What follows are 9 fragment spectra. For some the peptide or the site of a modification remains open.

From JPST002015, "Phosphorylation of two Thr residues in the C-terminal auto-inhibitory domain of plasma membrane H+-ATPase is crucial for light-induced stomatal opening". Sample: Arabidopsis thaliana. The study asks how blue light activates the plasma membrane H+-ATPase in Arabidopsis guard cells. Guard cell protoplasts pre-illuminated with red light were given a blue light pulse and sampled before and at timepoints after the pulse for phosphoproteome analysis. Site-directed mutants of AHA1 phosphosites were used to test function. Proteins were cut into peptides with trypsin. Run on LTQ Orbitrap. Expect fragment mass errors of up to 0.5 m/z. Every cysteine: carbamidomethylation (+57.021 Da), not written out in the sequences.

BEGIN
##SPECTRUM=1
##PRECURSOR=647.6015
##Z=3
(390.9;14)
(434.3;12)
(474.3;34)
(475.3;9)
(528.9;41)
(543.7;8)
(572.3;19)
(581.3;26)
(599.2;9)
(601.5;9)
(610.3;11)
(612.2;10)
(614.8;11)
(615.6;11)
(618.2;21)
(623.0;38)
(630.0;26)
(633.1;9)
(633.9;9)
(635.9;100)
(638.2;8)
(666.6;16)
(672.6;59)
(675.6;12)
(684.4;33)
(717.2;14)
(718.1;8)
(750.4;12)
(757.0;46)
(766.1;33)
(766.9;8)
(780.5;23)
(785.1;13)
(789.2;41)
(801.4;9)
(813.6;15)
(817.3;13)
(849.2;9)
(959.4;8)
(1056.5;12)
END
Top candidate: EEHSFVETDSPGTNS(+79.97)PK
Certainty: 80%
Close rivals: EEHSFVETDSPGT(+79.97)NSPK, probability 5%
Fragment matches for the first candidate:
y7++ 390.9
y8++ 434.3
b9-H2O++ or y15-H3PO4+++ 528.9
b10-H2O++ or y16-H3PO4+++ 572.3
b10++ 581.3
b5-H2O 612.2
b11++ 630.0
b14-H2O++ 757.0
b14++ 766.1
y7 780.5
b16-H3PO4++ or b15++ 849.2
b8 959.4

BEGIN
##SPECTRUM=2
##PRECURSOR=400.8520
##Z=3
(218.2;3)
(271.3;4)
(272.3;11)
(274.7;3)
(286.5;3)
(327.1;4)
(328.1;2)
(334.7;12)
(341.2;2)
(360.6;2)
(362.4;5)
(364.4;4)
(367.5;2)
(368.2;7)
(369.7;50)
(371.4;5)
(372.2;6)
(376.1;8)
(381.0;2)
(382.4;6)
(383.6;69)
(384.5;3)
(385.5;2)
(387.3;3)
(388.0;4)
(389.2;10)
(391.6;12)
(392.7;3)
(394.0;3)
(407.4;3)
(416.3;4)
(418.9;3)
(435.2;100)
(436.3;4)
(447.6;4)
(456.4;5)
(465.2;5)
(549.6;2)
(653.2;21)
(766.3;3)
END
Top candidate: KQS(+79.97)NDIYPR
Certainty: 95%
Fragment matches:
y2 272.3
y4++ 274.7
b5++ 327.1
b6-H3PO4++ 334.7
b6++ 383.6
y6++ 389.2
b7-H3PO4++ 416.3
y3 435.2
y3 isotope 436.3
b5 653.2
b6 766.3

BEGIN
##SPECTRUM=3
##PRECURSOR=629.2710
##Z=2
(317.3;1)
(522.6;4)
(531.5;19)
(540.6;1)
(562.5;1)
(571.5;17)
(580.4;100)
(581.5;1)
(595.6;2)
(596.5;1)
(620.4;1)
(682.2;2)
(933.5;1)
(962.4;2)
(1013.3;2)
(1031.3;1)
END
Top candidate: KS(+79.97)S(+79.97)LSFMGIK
Certainty: 75%
Close rivals: KS(+79.97)SLS(+79.97)FMGIK, probability 20%
Fragment matches for the first candidate:
y3 317.3
p-H3PO4++ 580.4
y8 962.4
b9-H3PO4 1013.3

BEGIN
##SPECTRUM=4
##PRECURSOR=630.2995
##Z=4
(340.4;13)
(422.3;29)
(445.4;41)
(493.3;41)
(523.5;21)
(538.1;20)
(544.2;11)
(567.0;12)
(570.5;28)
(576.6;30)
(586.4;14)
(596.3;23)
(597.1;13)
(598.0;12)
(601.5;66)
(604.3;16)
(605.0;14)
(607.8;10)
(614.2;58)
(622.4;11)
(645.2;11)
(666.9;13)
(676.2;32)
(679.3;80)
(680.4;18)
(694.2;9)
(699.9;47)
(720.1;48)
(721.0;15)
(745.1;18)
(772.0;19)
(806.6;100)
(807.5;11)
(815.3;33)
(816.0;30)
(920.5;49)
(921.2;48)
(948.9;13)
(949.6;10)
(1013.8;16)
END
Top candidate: KQEEAPST(+79.97)PQRPLSPLGEACSR
Certainty: 50%
Close rivals: KQEEAPS(+79.97)TPQRPLSPLGEACSR, probability 35%; KQEEAPSTPQRPLS(+79.97)PLGEACSR, probability 5%
Fragment matches for the first candidate:
y6++ 340.4
y3 422.3
y4 493.3
y14+++ 523.5
b15+++ 576.6
b5 586.4
y5-H2O 604.3
b16+++ 614.2
y5 622.4
y17+++ 645.2
b18+++ 676.2
y6 679.3
y6 isotope 680.4
b19+++ 699.9
b13++ 772.0
b14-H2O++ 806.6
b14++ or b15-H3PO4++ 815.3
b16++ 920.5
b17++ 948.9
b18++ 1013.8

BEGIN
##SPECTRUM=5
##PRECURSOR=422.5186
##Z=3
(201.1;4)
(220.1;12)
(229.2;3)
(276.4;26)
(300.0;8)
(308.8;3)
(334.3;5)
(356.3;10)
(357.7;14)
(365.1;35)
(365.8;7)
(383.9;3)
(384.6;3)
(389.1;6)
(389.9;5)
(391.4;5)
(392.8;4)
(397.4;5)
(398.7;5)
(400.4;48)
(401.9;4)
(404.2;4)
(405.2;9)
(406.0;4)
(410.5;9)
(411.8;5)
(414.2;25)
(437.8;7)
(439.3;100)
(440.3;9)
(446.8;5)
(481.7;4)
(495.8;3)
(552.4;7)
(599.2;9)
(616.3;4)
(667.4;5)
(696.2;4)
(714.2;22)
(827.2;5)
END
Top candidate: S(+79.97)KSSEDIYTR
Certainty: 55%
Close rivals: SKS(+79.97)SEDIYTR, probability 35%; SKSS(+79.97)EDIYTR, probability 10%
Fragment matches for the first candidate:
y3++ 220.1
y2 276.4
b5++ 300.0
b6-H3PO4++ 308.8
y5++ 334.3
b6++ 357.7
b7-H3PO4++ or b3-H2O 365.1
y6++ 398.7
b7-H2O++ 405.2
b7++ 414.2
y3 439.3
y3 isotope 440.3
b8-H3PO4++ 446.8
b8++ 495.8
y4 552.4
b5 599.2
b6-H3PO4 616.3
y5 667.4
b6-H2O 696.2
b6 714.2
b7 827.2

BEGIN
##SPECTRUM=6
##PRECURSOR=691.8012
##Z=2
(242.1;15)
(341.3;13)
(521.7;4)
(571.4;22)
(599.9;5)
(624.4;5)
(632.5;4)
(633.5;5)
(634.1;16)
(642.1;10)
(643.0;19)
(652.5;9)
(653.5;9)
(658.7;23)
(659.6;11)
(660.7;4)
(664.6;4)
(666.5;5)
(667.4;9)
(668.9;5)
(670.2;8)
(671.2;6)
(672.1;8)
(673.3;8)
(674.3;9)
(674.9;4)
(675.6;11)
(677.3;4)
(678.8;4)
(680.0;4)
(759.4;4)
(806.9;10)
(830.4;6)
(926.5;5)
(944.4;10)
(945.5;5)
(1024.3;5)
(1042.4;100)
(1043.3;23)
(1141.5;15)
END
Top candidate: LQVPDASSS(+79.97)GGER
Certainty: 45%
Close rivals: LQVPDASS(+79.97)SGGER, probability 40%; LQVPDAS(+79.97)SSGGER, probability 15%
Fragment matches for the first candidate:
b2 242.1
b3 341.3
y10++ 521.7
y11++ 571.4
b6 624.4
p-H3PO4++ 643.0
y6 672.1
y7 759.4
y8 830.4
y10-H3PO4 944.4
y10-H2O 1024.3
y10 1042.4
y10 isotope 1043.3
y11 1141.5

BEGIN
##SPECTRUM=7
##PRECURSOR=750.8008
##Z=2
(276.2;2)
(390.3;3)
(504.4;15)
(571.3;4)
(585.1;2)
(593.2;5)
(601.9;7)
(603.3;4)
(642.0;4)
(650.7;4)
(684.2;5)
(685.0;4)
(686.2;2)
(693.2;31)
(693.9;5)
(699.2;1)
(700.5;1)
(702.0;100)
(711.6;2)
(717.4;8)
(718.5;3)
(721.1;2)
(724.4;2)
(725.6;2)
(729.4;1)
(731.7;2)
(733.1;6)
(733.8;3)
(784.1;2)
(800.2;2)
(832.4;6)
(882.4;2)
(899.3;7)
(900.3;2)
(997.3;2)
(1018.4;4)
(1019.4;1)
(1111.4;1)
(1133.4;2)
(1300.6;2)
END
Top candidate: SLS(+79.97)DGEDNVNNTR
Certainty: 95%
Fragment matches:
y2 276.2
y3 390.3
y4 504.4
b6-H3PO4 571.3
y11-H3PO4++ 601.9
y5 603.3
y11++ 650.7
b7-H3PO4 686.2
p-H3PO4++ 702.0
y6 717.4
y6 isotope 718.5
b8-H3PO4 800.2
y7 832.4
b9-H3PO4 899.3
b9-H3PO4 isotope 900.3
b9 997.3
y9 1018.4
y9 isotope 1019.4
b10 1111.4
y10 1133.4

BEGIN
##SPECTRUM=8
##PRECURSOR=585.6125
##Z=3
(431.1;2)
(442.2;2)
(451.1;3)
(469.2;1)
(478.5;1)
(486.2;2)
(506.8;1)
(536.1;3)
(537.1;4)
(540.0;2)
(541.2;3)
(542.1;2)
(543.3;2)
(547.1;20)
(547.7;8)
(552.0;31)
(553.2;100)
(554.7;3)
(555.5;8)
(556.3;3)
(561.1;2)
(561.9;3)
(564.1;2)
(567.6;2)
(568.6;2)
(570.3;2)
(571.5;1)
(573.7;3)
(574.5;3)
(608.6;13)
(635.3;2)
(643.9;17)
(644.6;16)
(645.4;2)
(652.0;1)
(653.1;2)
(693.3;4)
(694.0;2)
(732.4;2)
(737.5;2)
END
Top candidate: S(+79.97)DSVAINQKPNAGFAR
Certainty: 75%
Close rivals: SDS(+79.97)VAINQKPNAGFAR, probability 25%
Fragment matches for the first candidate:
b5-H3PO4 442.2
b4-H2O 451.1
y10++ 552.0
p-H3PO4+++ 553.2
b6-H3PO4 555.5
b6-H3PO4 isotope 556.3
y11++ 608.6
y12++ 643.9
y7 732.4

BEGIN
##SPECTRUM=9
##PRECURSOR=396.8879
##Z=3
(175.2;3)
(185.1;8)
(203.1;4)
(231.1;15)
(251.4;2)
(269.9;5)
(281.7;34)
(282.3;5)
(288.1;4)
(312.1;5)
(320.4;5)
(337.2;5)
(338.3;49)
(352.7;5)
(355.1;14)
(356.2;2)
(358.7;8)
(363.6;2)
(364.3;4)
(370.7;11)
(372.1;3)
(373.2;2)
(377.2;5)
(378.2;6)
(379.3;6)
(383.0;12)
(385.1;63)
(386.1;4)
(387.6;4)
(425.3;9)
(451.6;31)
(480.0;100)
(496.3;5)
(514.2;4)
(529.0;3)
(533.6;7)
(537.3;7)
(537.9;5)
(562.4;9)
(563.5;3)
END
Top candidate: KS(+79.97)LEIIHLR
Certainty: 45%
Close rivals: MVGATLFHRR as its M+1 isotope, probability 10%
Fragment matches for the first candidate:
y2 288.1
b6++ 383.0
y3 425.3
b7++ 451.6